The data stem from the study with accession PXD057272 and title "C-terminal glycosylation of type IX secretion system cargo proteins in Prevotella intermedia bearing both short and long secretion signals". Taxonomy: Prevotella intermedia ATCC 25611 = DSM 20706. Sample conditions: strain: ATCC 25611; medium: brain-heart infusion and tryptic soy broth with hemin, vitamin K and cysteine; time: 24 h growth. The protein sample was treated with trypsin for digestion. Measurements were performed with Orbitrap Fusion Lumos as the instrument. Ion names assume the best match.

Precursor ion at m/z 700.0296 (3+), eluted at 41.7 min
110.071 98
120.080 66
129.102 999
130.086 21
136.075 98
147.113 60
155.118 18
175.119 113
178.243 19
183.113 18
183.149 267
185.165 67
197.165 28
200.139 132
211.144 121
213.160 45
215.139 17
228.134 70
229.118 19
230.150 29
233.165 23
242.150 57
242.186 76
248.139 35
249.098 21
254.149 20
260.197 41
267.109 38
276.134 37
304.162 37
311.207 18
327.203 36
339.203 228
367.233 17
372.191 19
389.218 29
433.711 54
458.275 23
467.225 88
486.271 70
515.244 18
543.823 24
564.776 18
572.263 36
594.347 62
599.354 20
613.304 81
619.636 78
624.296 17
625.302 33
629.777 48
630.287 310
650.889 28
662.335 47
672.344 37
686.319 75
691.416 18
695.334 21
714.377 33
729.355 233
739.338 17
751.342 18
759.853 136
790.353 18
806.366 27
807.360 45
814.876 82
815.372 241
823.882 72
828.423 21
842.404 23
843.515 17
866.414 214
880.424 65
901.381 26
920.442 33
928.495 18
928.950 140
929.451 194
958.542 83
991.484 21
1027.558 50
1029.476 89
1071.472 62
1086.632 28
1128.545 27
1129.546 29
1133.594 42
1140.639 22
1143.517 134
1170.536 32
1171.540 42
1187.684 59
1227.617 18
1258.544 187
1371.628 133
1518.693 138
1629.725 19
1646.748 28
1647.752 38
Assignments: 175.119 = y1+, 304.162 = y2+, 467.225 = y3+, 630.287 = y4+, 729.355 = y5+, 866.414 = y6+, 433.711 = y6++, 1029.476 = y7+, 515.244 = y7++, 1143.517 = y8+, 572.263 = y8++, 1258.544 = y9+, 629.777 = y9++, 1371.628 = y10+, 686.319 = y10++, 1518.693 = y11+, 759.853 = y11++, 1646.748 = y12+, 823.882 = y12++, 880.424 = y13++, 928.950 = y14++, 619.636 = y14+++, 662.335 = y15+++, 242.186 = b2+, 751.342 = y11-NH3++, 1629.725 = y12-NH3+, 814.876 = y12-H2O++, 815.372 = y12-NH3++, 920.442 = y14-NH3++, 183.149 = int. PL-CO, 211.144 = int. PL, 229.118 = int. LD, 242.150 = int. LQ, 248.139 = int. QF-CO, 276.134 = int. QF, 339.203 = int. PLQ, 389.218 = int. LQF, 486.271 = int. PLQF, 599.354 = int. PLQFL, 714.377 = int. PLQFLD, 110.071 = Imm-H, 120.080 = Imm-F, 136.075 = Imm-Y, 929.451 = y14++ isotope, 1647.752 = y12+ isotope
ID: IKPLQFLDNYHVYYER (99%)
Modifications: none
Elemental formula: C100H144N24O26
Precursor mass error: -0.7 ppm
Measured neutral mass: 2097.067 Da
Another precursor seems to contribute: NLVNDFANYAEK (2+), giving 147.113 = y1+, 228.134 = b2+, 327.203 = b3+, 624.296 = y5+, 695.334 = y6+, 842.404 = y7+, 1071.472 = y9+, 1170.536 = y10+